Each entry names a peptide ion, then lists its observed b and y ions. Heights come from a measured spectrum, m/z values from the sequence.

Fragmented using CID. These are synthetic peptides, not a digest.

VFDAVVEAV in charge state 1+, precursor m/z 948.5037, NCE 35
x=362.171 y=3 "b3"
x=433.208 y=6 "b4"
x=516.303 y=2 "y5"
x=532.277 y=16 "b5"
x=587.340 y=4 "y6"
x=631.345 y=25 "b6"
x=702.367 y=7 "y7"
x=760.388 y=37 "b7"
x=831.425 y=100 "b8"
x=849.435 y=8 "y8"

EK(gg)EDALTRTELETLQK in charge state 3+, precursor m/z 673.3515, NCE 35
x=245.155 y=1 "y4 2+"
x=251.119 y=1 "b3 2+"
x=275.171 y=3 "y2"
x=308.632 y=2 "b4 2+"
x=344.151 y=2 "b5 2+"
x=366.219 y=2 "y6 2+"
x=372.188 y=7 "b2"
x=388.255 y=3 "y3"
x=400.693 y=2 "b6 2+"
x=430.740 y=2 "y7 2+"
x=481.264 y=2 "y8 2+"
x=489.303 y=22 "y4"
x=501.230 y=5 "b3"
x=529.267 y=4 "b8 2+"
x=559.314 y=27 "y9 2+"
x=579.791 y=4 "b9 2+"
x=609.838 y=45 "y10 2+"
x=616.257 y=17 "b4"
x=618.346 y=19 "y5"
x=644.312 y=7 "b10 2+"
x=666.380 y=24 "y11 2+"
x=687.294 y=2 "b5"
x=700.854 y=1 "b11 2+"
x=701.899 y=100 "y12 2+"
x=731.430 y=36 "y6"
x=759.412 y=73 "y13 2+"
x=765.376 y=6 "b12 2+"
x=800.378 y=3 "b6"
x=815.900 y=12 "b13 2+"
x=823.933 y=64 "y14 2+"
x=860.472 y=7 "y7"
x=872.442 y=5 "b14 2+"
x=901.426 y=2 "b7"
x=936.471 y=7 "b15 2+"
x=945.002 y=4 "y15 2+"
x=961.520 y=8 "y8"
x=1057.527 y=1 "b8"
x=1158.575 y=1 "b9"

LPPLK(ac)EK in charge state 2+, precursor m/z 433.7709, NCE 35
x=211.144 y=21 "b2"
x=328.703 y=14 "y5 2+"
x=377.229 y=72 "y6 2+"
x=446.261 y=1 "y3"
x=559.345 y=1 "y4"
x=656.398 y=100 "y5"
x=720.429 y=1 "b6"
x=753.451 y=4 "y6"

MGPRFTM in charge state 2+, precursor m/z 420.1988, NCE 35
x=150.058 y=35 "y1"
x=189.069 y=21 "b2"
x=221.615 y=2 "b4 2+"
x=251.106 y=14 "y2"
x=286.122 y=3 "b3"
x=326.168 y=100 "y5 2+"
x=345.673 y=23 "b6 2+"
x=354.679 y=14 "y6 2+"
x=398.174 y=11 "y3"
x=442.223 y=9 "b4"
x=554.276 y=5 "y4"
x=589.292 y=20 "b5"
x=651.328 y=63 "y5"
x=690.339 y=88 "b6"
x=708.350 y=85 "y6"

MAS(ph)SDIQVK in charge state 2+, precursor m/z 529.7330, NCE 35
x=203.085 y=45 "b2"
x=244.166 y=3 "y4 2+"
x=246.181 y=20 "y2"
x=301.679 y=1 "y5 2+"
x=345.195 y=2 "y6 2+"
x=370.083 y=23 "b3"
x=374.240 y=29 "y3"
x=428.694 y=6 "y7 2+"
x=457.115 y=15 "b4"
x=464.213 y=21 "y8 2+"
x=487.324 y=47 "y4"
x=572.142 y=23 "b5"
x=602.351 y=21 "y5"
x=685.226 y=6 "b6"
x=689.383 y=42 "y6"
x=813.285 y=7 "b7"
x=856.381 y=100 "y7"
x=912.353 y=12 "b8"
x=927.418 y=33 "y8"

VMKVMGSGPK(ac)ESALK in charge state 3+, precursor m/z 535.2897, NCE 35
x=231.116 y=7 "b2"
x=260.197 y=4 "y2"
x=331.234 y=4 "y3"
x=359.211 y=5 "b3"
x=367.190 y=2 "b7 2+"
x=395.701 y=3 "b8 2+"
x=407.737 y=64 "y7 2+"
x=418.266 y=9 "y4"
x=436.248 y=45 "y8 2+"
x=444.228 y=2 "b9 2+"
x=458.280 y=7 "b4"
x=479.764 y=10 "y9 2+"
x=508.275 y=27 "y10 2+"
x=529.280 y=100 "b10 2+"
x=547.309 y=17 "y5"
x=573.795 y=10 "y11 2+"
x=589.320 y=18 "b5"
x=593.802 y=5 "b11 2+"
x=623.329 y=12 "y12 2+"
x=637.318 y=3 "b12 2+"
x=646.341 y=8 "b6"
x=672.836 y=7 "b13 2+"
x=687.376 y=76 "y13 2+"
x=717.414 y=7 "y6"
x=729.378 y=8 "b14 2+"
x=733.374 y=14 "b7"
x=752.897 y=29 "y14 2+"
x=790.395 y=15 "b8"
x=814.467 y=17 "y7"
x=871.488 y=4 "y8"
x=958.520 y=2 "y9"
x=1015.542 y=2 "y10"

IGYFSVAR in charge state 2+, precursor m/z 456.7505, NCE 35
x=171.113 y=18 "b2"
x=175.119 y=5 "y1"
x=246.156 y=11 "y2"
x=290.166 y=2 "y5 2+"
x=334.176 y=39 "b3"
x=345.224 y=17 "y3"
x=371.698 y=53 "y6 2+"
x=400.208 y=1 "y7 2+"
x=432.257 y=73 "y4"
x=481.245 y=14 "b4"
x=568.277 y=5 "b5"
x=579.325 y=100 "y5"
x=667.345 y=3 "b6"
x=738.382 y=3 "b7"
x=742.388 y=75 "y6"
x=799.410 y=60 "y7"

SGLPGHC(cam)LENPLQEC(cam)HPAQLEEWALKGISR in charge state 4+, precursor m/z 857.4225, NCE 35
x=432.257 y=38 "y4"
x=465.780 y=24 "y8 2+"
x=530.301 y=5 "y9 2+"
x=533.243 y=10 "b10 2+"
x=549.278 y=10 "b6"
x=560.352 y=19 "y5"
x=581.769 y=10 "b11 2+"
x=632.325 y=19 "y16 3+"
x=638.311 y=14 "b12 2+"
x=651.364 y=5 "y11 2+"
x=673.436 y=29 "y6"
x=675.339 y=10 "y17 3+"
x=702.340 y=10 "b13 2+"
x=709.309 y=10 "b7"
x=718.025 y=10 "y18 3+"
x=744.473 y=24 "y7"
x=747.018 y=5 "b20 3+"
x=750.912 y=10 "y13 2+"
x=766.862 y=10 "b14 2+"
x=788.071 y=62 "y20 3+"
x=799.438 y=100 "y14 2+"
x=822.393 y=24 "b8"
x=826.085 y=29 "y21 3+"
x=833.046 y=10 "b22 3+"
x=846.877 y=10 "b15 2+"
x=867.968 y=5 "y15 2+"
x=895.072 y=5 "b23 3+"
x=906.794 y=14 "y23 3+"
x=915.406 y=24 "b16 2+"
x=930.552 y=14 "y8"
x=947.983 y=33 "y16 2+"
x=951.435 y=14 "b9"
x=960.137 y=19 "y24 3+"
x=999.451 y=10 "b18 2+"
x=1005.824 y=24 "y25 3+"
x=1012.505 y=43 "y17 2+"
x=1024.831 y=14 "y26 3+"
x=1055.846 y=5 "b28 3+"
x=1057.182 y=71 "y27 3+"
x=1059.595 y=14 "y9"
x=1063.481 y=14 "b19 2+"
x=1065.478 y=29 "b10"
x=1076.534 y=52 "y18 2+"
x=1120.023 y=14 "b20 2+"
x=1133.076 y=14 "y19 2+"
x=1181.602 y=19 "y20 2+"
x=1184.544 y=19 "b21 2+"
x=1238.624 y=10 "y21 2+"
x=1249.065 y=48 "b22 2+"
x=1275.615 y=14 "b12"
x=1342.105 y=5 "b23 2+"
x=1434.166 y=5 "b25 2+"

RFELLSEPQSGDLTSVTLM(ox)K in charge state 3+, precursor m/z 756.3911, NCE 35
x=294.148 y=7 "y2"
x=398.218 y=3 "y7 2+"
x=407.232 y=12 "y3"
x=433.219 y=3 "b3"
x=438.235 y=2 "b7 2+"
x=454.760 y=5 "y8 2+"
x=486.761 y=4 "b8 2+"
x=508.280 y=56 "y4"
x=512.273 y=3 "y9 2+"
x=540.784 y=2 "y10 2+"
x=546.303 y=7 "b4"
x=550.790 y=4 "b9 2+"
x=584.300 y=12 "y11 2+"
x=594.306 y=19 "b10 2+"
x=607.348 y=17 "y5"
x=622.817 y=6 "b11 2+"
x=648.329 y=4 "y12 2+"
x=659.388 y=28 "b5"
x=680.331 y=20 "b12 2+"
x=694.380 y=49 "y6"
x=696.856 y=100 "y13 2+"
x=736.873 y=46 "b13 2+"
x=746.420 y=20 "b6"
x=787.396 y=43 "b14 2+"
x=795.428 y=48 "y7"
x=804.893 y=16 "y15 2+"
x=830.912 y=10 "b15 2+"
x=861.435 y=9 "y16 2+"
x=875.462 y=86 "b7"
x=880.447 y=55 "b16 2+"
x=908.512 y=12 "y8"
x=917.977 y=5 "y17 2+"
x=930.971 y=22 "b17 2+"
x=972.515 y=4 "b8"
x=987.513 y=14 "b18 2+"
x=1023.539 y=12 "y9"
x=1056.032 y=1 "y19 2+"
x=1061.030 y=31 "b19 2+"
x=1080.561 y=15 "y10"
x=1100.573 y=9 "b9"
x=1167.593 y=10 "y11"
x=1187.605 y=3 "b10"
x=1244.627 y=1 "b11"
x=1295.651 y=2 "y12"
x=1359.654 y=3 "b12"
x=1392.704 y=4 "y13"

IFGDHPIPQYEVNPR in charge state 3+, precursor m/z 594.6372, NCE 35
x=243.145 y=3 "y4 2+"
x=261.160 y=5 "b2"
x=272.172 y=3 "y2"
x=318.181 y=42 "b3"
x=386.215 y=8 "y3"
x=389.198 y=7 "y6 2+"
x=390.706 y=3 "b7 2+"
x=433.208 y=42 "b4"
x=439.232 y=2 "b8 2+"
x=453.227 y=3 "y7 2+"
x=485.283 y=22 "y4"
x=501.754 y=56 "y8 2+"
x=503.261 y=25 "b9 2+"
x=558.296 y=5 "y9 2+"
x=570.267 y=10 "b5"
x=614.326 y=15 "y5"
x=649.314 y=17 "b11 2+"
x=667.320 y=2 "b6"
x=698.848 y=14 "b12 2+"
x=755.870 y=100 "b13 2+"
x=761.376 y=42 "y13 2+"
x=777.389 y=22 "y6"
x=780.404 y=27 "b7"
x=804.396 y=3 "b14 2+"
x=834.910 y=7 "y14 2+"
x=877.457 y=2 "b8"
x=1002.500 y=5 "y8"
x=1005.515 y=7 "b9"

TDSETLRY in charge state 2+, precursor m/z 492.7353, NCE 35
x=182.081 y=25 "y1"
x=217.082 y=51 "b2"
x=304.114 y=8 "b3"
x=338.182 y=23 "y2"
x=384.698 y=8 "y6 2+"
x=402.198 y=26 "b7 2+"
x=433.157 y=13 "b4"
x=442.211 y=4 "y7 2+"
x=451.266 y=23 "y3"
x=534.204 y=6 "b5"
x=552.314 y=49 "y4"
x=647.288 y=8 "b6"
x=681.357 y=17 "y5"
x=768.389 y=100 "y6"
x=803.389 y=36 "b7"
x=883.416 y=4 "y7"

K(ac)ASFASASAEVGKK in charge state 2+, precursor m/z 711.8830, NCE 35
x=242.150 y=26 "b2"
x=275.208 y=2 "y2"
x=329.182 y=19 "b3"
x=332.229 y=15 "y3"
x=395.227 y=1 "y8 2+"
x=431.298 y=28 "y4"
x=432.217 y=2 "b9 2+"
x=474.261 y=2 "y10 2+"
x=476.250 y=7 "b4"
x=547.287 y=17 "b5"
x=547.796 y=3 "y11 2+"
x=560.340 y=14 "y5"
x=591.312 y=36 "y12 2+"
x=626.830 y=8 "y13 2+"
x=631.377 y=16 "y6"
x=634.320 y=4 "b6"
x=638.830 y=3 "b13 2+"
x=705.357 y=1 "b7"
x=718.409 y=17 "y7"
x=789.446 y=38 "y8"
x=792.389 y=2 "b8"
x=863.426 y=2 "b9"
x=876.479 y=100 "y9"
x=947.516 y=92 "y10"
x=992.468 y=9 "b10"
x=1091.537 y=9 "b11"
x=1094.584 y=38 "y11"
x=1148.558 y=2 "b12"
x=1181.616 y=93 "y12"
x=1252.653 y=5 "y13"
x=1276.653 y=7 "b13"

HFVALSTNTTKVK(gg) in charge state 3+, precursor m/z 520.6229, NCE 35
x=228.124 y=2 "b4 2+"
x=261.156 y=42 "y1"
x=284.666 y=5 "b5 2+"
x=285.135 y=14 "b2"
x=295.187 y=2 "y4 2+"
x=328.182 y=9 "b6 2+"
x=345.711 y=11 "y5 2+"
x=360.224 y=39 "y2"
x=378.706 y=3 "b7 2+"
x=384.203 y=10 "b3"
x=402.732 y=19 "y6 2+"
x=435.727 y=11 "b8 2+"
x=453.256 y=22 "y7 2+"
x=455.240 y=22 "b4"
x=486.251 y=90 "b9 2+"
x=488.319 y=71 "y3"
x=496.772 y=45 "y8 2+"
x=536.775 y=2 "b10 2+"
x=553.314 y=2 "y9 2+"
x=568.324 y=53 "b5"
x=589.367 y=100 "y4"
x=600.822 y=7 "b11 2+"
x=638.367 y=16 "y11 2+"
x=650.356 y=74 "b12 2+"
x=655.356 y=42 "b6"
x=690.414 y=57 "y5"
x=711.901 y=1 "y12 2+"
x=756.404 y=18 "b7"
x=804.457 y=20 "y6"
x=870.447 y=21 "b8"
x=905.505 y=1 "y7"
x=971.495 y=1 "b9"
x=1072.542 y=5 "b10"